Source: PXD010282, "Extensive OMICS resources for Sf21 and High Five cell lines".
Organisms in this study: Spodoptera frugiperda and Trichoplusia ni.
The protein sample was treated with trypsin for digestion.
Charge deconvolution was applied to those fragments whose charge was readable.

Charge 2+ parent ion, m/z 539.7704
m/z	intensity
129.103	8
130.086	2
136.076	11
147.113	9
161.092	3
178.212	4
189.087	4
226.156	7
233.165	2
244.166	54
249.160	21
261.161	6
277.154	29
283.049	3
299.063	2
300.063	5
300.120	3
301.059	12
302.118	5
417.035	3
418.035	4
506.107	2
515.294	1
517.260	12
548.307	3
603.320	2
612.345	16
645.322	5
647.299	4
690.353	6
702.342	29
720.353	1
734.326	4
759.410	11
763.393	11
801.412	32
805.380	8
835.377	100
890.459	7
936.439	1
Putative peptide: TSMFPRDPK
Estimated confidence: 99%
PTMs: none
Molecular formula: C47H75N13O14S
Calculated monoisotopic mass: 1077.5277 Da
Precursor error: -1.4 ppm
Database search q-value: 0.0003
Order taken from the database: T1-S2
Interpreted peaks: 129.10 [y1-H2O] | 130.09 [y1-NH3] | 147.11 [y1] | 161.09 [a2] | 189.09 [b2] | 226.16 [y2-H2O] | 244.17 [y2] | 302.12 [b3-H2O] | 515.29 [y4] | 612.35 [y5] | 702.34 [b6-H2O] | 720.35 [b6] | 759.41 [y6] | 835.38 [b7] | 890.46 [y7]